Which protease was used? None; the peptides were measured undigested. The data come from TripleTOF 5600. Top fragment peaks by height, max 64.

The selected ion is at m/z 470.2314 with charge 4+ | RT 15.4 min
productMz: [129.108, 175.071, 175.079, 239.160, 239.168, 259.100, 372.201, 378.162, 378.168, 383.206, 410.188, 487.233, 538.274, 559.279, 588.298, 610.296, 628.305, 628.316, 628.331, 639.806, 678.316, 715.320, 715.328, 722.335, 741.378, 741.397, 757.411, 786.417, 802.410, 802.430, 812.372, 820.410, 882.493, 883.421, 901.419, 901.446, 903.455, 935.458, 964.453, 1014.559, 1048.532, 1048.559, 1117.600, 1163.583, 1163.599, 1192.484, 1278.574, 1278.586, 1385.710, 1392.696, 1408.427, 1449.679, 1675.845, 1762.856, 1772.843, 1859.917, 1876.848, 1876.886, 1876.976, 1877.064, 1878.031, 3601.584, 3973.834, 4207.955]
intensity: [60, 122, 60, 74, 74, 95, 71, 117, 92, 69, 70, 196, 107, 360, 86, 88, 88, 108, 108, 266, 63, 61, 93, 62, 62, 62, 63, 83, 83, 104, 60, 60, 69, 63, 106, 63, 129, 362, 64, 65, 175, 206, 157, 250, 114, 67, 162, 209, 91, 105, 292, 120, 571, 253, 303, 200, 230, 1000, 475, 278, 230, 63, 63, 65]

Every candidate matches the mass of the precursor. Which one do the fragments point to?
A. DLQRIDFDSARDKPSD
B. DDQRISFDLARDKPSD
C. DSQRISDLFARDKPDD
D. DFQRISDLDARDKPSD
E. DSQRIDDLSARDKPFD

Candidate E. Matched b and y ion counts: 3 for A, 5 for B, 7 for C, 2 for D and 12 for E.

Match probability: 99%
Ions assigned: 175.071 (a2); 372.201 (int. SQR); 378.168 (y3); 487.233 (b4); 559.279 (y14+++); 588.298 (y15+++); 639.806 (y11++); 678.316 (b12-NH3++); 715.328 (b6); 935.458 (y8); 1048.532 (y9); 1163.583 (y10); 1278.586 (y11); 1675.845 (y14); 1762.856 (y15)